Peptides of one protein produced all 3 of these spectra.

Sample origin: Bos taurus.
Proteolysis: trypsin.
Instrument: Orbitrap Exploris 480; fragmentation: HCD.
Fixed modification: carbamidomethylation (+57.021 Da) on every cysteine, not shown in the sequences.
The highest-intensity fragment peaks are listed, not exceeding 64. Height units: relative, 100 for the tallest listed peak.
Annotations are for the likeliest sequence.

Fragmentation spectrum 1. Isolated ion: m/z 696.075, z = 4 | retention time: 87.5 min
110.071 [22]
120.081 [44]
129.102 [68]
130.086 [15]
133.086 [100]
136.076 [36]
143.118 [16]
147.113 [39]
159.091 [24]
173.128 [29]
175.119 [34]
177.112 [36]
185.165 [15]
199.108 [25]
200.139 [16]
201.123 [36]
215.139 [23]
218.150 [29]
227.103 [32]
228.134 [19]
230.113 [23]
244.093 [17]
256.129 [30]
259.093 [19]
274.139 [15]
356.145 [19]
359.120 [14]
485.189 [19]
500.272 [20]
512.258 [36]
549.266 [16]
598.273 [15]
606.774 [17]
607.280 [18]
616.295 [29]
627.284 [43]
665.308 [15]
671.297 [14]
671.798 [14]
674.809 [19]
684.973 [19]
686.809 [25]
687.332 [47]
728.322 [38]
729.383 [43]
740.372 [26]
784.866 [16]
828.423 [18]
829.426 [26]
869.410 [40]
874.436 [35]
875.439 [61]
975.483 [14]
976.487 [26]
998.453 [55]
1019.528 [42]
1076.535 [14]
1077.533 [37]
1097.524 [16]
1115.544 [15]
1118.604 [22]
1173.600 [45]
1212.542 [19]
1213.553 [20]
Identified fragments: y1 175.12 | y4 512.26 | y5 627.28 | y6 740.37 | y7 869.41 | y8 998.45 | y9 1097.52 | y9++ 549.27 | y10 1212.54 | y10++ 606.77 | y11++ 671.30 | y12++ 728.32 | y13++ 784.87 | y17+++ 684.97 | b2 230.11 | b5 616.30 | b6 729.38 | b10 1213.55 | b10++ 607.28 | b5-H2O 598.27 | internal-PEE 356.15 | internal-NED 359.12 | internal-PEEE 485.19 | internal-KEEI 500.27 | H immonium 110.07 | y11++ iso1 671.80
Proposed sequence: TQKEEIPEEELNEDVEEIDHAER (0.99)

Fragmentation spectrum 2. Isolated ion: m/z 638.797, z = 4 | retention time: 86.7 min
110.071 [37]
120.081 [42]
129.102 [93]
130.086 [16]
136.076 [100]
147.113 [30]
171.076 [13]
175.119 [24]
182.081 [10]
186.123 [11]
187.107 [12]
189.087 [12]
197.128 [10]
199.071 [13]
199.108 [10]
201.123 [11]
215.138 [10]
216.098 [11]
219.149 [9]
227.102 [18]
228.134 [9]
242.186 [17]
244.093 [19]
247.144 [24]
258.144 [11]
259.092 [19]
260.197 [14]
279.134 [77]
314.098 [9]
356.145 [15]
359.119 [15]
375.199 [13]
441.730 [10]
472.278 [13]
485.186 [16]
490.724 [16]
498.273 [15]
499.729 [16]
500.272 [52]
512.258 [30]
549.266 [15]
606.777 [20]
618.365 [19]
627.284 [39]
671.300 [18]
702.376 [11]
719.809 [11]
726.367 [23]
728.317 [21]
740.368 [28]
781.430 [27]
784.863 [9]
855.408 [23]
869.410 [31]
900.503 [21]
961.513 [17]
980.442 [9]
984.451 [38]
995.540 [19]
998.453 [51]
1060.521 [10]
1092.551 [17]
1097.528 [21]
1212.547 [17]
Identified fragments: y1 175.12 | y3 375.20 | y4 512.26 | y5 627.28 | y6 740.37 | y7 869.41 | y8 998.45 | y8++ 499.73 | y10 1212.55 | y10++ 606.78 | y11++ 671.30 | y13++ 784.86 | b2 258.14 | b4 500.27 | b6 726.37 | b7 855.41 | b8 984.45 | b9 1097.53 | b9++ 549.27 | y8-H2O 980.44 | y8-H2O++ 490.72 | b12-NH3++ 719.81 | a4 472.28 | internal-PE-CO 199.11 | internal-NE-CO 216.10 | internal-PE 227.10 | internal-LN 228.13 | internal-NE 244.09 | internal-EE 259.09 | internal-PEE 356.15 | internal-NED 359.12 | internal-PEEE 485.19 | H immonium 110.07
Proposed sequence: KEEIPEEELNEDVEEIDHAER (0.99)

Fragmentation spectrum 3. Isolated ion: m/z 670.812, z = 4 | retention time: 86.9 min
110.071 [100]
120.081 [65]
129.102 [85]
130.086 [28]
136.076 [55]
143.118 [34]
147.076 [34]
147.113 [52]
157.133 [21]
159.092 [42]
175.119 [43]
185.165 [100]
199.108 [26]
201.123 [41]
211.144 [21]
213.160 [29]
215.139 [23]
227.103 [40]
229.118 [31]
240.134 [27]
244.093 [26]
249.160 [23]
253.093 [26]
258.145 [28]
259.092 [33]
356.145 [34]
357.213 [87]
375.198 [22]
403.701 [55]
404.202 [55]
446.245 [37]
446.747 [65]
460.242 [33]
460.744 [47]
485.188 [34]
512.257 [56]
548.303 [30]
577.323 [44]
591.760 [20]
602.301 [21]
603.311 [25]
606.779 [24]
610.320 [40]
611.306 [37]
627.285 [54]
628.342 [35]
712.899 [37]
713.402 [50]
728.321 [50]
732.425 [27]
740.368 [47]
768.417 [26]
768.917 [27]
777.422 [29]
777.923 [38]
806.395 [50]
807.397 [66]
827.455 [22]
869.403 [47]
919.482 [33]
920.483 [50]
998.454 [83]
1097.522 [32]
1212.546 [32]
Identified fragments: y1 175.12 | y3 375.20 | y4 512.26 | y5 627.29 | y6 740.37 | y7 869.40 | y8 998.45 | y9 1097.52 | y10 1212.55 | y10++ 606.78 | y12++ 728.32 | b2-NH3 240.13 | b2-H2O++ 120.08 | b5-H2O 610.32 | b5-NH3 611.31 | internal-PEE 356.15 | internal-PEEE 485.19 | H immonium 110.07
Proposed sequence: QKEEIPEEELNEDVEEIDHAER (0.99)

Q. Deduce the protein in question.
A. Calcium-transporting ATPase (ATP2B2, A0AAA9TEJ1).

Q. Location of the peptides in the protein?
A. TQKEEIPEEELNEDVEEIDHAER (1099-1121), QKEEIPEEELNEDVEEIDHAER (1100-1121), KEEIPEEELNEDVEEIDHAER (1101-1121).

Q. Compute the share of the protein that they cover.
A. Coverage 2% (23/1243 residues).